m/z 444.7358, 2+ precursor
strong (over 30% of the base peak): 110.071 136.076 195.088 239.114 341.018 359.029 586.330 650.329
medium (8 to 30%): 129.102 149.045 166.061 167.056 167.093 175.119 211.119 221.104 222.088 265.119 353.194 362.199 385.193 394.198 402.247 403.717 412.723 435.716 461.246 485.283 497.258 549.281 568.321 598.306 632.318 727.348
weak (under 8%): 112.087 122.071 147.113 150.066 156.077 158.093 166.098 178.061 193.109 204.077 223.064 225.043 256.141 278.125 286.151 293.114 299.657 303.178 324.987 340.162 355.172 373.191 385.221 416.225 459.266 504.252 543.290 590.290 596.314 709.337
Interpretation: RIDNTNR
Conf.: fair
Fragment ions: Imm-R-NH3 (112.087); y1-NH3 (158.093); y1 (175.119); b3 (385.221); y4 (504.252)
Probable second peptide in the scan: THTM[Oxidation]VQR [z=2] - b2 (239.114); y2 (303.178); b3 (340.162); y3 (402.247); y4 (549.281); y5 (650.329)

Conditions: The digesting enzyme was trypsin. Instrument used: Orbitrap Exploris 480. Fragmentation used: HCD.